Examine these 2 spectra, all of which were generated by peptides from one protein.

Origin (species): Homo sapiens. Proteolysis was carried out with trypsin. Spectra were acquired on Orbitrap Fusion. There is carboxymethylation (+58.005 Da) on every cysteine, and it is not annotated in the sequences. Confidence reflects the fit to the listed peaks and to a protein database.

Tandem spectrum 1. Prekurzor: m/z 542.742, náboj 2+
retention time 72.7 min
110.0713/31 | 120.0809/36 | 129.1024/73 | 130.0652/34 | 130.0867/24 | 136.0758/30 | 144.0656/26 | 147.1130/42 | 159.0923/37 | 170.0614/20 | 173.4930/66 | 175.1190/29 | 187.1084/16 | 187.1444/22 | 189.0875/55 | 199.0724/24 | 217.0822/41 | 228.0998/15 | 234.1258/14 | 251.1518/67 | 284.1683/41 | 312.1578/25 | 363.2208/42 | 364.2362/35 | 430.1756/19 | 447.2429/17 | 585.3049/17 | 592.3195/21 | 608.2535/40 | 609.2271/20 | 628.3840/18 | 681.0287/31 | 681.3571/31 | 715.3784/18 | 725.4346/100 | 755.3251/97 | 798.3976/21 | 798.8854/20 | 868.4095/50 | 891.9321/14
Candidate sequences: {"DTLFCYHK": "high, 99%"}
Peak annotations:
110.0713/31 immonium H | 120.0809/36 immonium F | 129.1024/73 y1-H2O | 130.0652/34 n/a | 130.0867/24 y1-NH3 | 136.0758/30 immonium Y | 144.0656/26 n/a | 147.1130/42 y1 | 159.0923/37 n/a | 170.0614/20 n/a | 173.4930/66 n/a | 175.1190/29 n/a | 187.1084/16 n/a | 187.1444/22 n/a | 189.0875/55 a2 | 199.0724/24 b2-H2O | 217.0822/41 b2 | 228.0998/15 n/a | 234.1258/14 n/a | 251.1518/67 n/a | 284.1683/41 y2 | 312.1578/25 b3-H2O | 363.2208/42 n/a | 364.2362/35 n/a | 430.1756/19 n/a | 447.2429/17 y3 | 585.3049/17 n/a | 592.3195/21 n/a | 608.2535/40 y4 | 609.2271/20 n/a | 628.3840/18 n/a | 681.0287/31 n/a | 681.3571/31 n/a | 715.3784/18 n/a | 725.4346/100 n/a | 755.3251/97 y5 | 798.3976/21 n/a | 798.8854/20 n/a | 868.4095/50 y6 | 891.9321/14 n/a

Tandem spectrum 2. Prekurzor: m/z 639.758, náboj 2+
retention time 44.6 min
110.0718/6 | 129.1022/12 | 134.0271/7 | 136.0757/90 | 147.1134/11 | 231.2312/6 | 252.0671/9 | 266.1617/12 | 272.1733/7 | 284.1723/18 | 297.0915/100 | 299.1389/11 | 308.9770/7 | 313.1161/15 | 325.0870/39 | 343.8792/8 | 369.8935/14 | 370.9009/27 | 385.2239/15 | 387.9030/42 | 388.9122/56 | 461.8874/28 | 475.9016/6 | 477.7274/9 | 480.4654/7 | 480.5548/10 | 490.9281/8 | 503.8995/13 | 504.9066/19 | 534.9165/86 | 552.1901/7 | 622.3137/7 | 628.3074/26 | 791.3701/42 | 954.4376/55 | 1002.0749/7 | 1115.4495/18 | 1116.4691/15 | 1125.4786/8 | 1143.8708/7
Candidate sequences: {"YCYYNETHK": "high, 99%"}
Peak annotations:
110.0718/6 immonium H | 129.1022/12 y1-H2O | 134.0271/7 n/a | 136.0757/90 immonium Y | 147.1134/11 y1 | 231.2312/6 n/a | 252.0671/9 n/a | 266.1617/12 y2-H2O | 272.1733/7 n/a | 284.1723/18 y2 | 297.0915/100 a2 | 299.1389/11 n/a | 308.9770/7 n/a | 313.1161/15 n/a | 325.0870/39 b2 | 343.8792/8 n/a | 369.8935/14 n/a | 370.9009/27 n/a | 385.2239/15 y3 | 387.9030/42 n/a | 388.9122/56 n/a | 461.8874/28 n/a | 475.9016/6 n/a | 477.7274/9 y7++ | 480.4654/7 n/a | 480.5548/10 n/a | 490.9281/8 n/a | 503.8995/13 n/a | 504.9066/19 n/a | 534.9165/86 n/a | 552.1901/7 n/a | 622.3137/7 n/a | 628.3074/26 y5 | 791.3701/42 y6 | 954.4376/55 y7 | 1002.0749/7 n/a | 1115.4495/18 y8 | 1116.4691/15 n/a | 1125.4786/8 n/a | 1143.8708/7 n/a

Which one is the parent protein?
RNA cytidine acetyltransferase (NAT10, Q9H0A0).

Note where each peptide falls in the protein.
YCYYNETHK (104-112), DTLFCYHK (513-520).

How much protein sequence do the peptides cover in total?
2% of the protein: 17 of 1025 residues.